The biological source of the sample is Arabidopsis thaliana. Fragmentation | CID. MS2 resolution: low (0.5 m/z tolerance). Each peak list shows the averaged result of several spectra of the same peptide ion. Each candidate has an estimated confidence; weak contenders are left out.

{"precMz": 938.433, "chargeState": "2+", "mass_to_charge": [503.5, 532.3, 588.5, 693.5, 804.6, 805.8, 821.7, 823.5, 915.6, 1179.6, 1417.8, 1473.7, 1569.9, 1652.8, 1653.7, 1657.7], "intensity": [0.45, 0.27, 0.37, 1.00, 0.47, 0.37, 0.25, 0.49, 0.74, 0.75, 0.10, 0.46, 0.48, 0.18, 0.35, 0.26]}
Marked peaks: 915.6 is b6-18, 1569.9 is b12, 804.6 is b5, 588.5 is b3
Interpretation: [+304.2054]-VLAESESSAFEDQC[+57.0215]
Confidence in the match: 0.60